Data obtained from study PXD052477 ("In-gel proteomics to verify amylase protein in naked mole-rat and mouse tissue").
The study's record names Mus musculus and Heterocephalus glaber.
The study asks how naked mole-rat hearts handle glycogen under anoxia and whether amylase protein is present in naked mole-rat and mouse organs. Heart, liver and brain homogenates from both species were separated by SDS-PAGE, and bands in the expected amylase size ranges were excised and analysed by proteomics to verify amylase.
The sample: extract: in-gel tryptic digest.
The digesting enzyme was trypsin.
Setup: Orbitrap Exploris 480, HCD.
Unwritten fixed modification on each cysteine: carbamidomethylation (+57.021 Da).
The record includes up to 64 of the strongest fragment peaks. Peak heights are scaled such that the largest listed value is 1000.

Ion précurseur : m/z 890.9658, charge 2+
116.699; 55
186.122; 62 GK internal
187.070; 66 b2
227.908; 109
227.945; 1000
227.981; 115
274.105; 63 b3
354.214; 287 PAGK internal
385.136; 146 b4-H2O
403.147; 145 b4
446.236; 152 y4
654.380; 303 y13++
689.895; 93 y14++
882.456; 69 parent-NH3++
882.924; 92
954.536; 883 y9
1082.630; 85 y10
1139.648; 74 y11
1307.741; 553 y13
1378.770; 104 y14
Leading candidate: DASEAPAGKPALQVPSSR
Probability: 90%
Modified residues: none | Molecular formula: C75H125N23O27 | Precursor mass error: +3.1 ppm | Matched intensity: 69% | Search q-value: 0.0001 | Observed mass: 1779.917 Da | Order taken from the database: D1-A2, P6-A7, P10-V14, P15-R18